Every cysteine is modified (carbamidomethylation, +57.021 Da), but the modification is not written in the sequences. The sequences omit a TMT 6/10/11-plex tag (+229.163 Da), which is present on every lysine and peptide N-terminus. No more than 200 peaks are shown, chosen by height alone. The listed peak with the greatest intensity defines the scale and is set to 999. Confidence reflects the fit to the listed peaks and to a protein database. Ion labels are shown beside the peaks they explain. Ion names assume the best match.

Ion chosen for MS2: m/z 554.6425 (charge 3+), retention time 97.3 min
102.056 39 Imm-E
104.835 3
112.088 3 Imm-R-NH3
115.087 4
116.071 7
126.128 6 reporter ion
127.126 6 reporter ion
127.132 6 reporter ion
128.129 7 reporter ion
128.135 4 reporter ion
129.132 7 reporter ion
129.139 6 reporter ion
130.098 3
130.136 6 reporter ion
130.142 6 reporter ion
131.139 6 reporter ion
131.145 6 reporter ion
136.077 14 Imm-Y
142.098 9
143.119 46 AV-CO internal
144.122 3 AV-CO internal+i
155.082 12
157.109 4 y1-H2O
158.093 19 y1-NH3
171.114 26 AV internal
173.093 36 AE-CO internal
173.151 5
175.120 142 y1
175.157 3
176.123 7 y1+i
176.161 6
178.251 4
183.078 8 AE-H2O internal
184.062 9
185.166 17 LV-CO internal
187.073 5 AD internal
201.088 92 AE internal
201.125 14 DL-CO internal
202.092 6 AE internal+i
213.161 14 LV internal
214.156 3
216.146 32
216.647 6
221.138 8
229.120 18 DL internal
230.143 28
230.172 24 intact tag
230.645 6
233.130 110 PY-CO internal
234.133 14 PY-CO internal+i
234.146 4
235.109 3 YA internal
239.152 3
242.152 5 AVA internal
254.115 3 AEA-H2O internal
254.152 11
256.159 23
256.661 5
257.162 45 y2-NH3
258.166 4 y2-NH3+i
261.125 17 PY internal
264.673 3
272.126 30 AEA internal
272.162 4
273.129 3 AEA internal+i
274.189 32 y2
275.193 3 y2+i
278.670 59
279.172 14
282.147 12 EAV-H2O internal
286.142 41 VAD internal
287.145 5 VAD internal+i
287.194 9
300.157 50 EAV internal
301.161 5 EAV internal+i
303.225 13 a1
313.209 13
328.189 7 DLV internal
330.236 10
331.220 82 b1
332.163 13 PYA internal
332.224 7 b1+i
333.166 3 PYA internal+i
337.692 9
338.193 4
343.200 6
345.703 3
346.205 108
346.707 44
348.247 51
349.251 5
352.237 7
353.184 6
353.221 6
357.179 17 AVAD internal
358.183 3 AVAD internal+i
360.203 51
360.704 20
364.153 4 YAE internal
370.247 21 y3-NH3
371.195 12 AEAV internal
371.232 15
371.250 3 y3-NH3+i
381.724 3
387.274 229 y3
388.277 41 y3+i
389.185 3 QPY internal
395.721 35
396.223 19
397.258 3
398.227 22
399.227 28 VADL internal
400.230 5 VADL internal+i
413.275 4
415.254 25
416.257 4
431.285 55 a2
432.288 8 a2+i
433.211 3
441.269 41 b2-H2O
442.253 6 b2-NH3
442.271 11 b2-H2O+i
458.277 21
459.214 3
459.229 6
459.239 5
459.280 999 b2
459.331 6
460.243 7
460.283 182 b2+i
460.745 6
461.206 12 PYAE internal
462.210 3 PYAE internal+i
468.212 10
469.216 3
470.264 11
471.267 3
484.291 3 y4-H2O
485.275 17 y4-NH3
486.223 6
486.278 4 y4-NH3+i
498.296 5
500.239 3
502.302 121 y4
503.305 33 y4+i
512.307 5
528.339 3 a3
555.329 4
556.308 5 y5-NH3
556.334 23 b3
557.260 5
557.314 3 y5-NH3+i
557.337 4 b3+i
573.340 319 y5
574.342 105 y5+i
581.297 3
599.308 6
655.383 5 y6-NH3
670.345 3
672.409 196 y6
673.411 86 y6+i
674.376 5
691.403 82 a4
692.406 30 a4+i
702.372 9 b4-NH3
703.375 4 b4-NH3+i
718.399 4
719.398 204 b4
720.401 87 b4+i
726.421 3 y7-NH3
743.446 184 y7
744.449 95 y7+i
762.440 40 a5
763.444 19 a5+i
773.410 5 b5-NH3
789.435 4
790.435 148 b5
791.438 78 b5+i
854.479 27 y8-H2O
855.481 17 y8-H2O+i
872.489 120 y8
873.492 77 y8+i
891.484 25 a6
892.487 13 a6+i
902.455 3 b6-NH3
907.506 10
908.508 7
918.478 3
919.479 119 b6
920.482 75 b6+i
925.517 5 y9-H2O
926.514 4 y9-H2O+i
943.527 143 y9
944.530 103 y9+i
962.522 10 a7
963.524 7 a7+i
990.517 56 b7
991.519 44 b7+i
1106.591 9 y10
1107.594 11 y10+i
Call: TQPYAEAVADLVR
Chance of being right: 99%
Modifications: only the fixed ones | Calculated mass: 1660.8987 Da | Matched intensity: 86%

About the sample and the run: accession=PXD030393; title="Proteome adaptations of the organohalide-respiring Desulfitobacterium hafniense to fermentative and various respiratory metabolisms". The material is from Desulfitobacterium hafniense DCB-2. Sample details: strain: DCB-2; material: cells; extract: OFF-Gel peptide fraction; fraction: 02. Proteolysis was carried out with trypsin. The peptide ions were fragmented by HCD; the mass spectrometer was Orbitrap Fusion Lumos.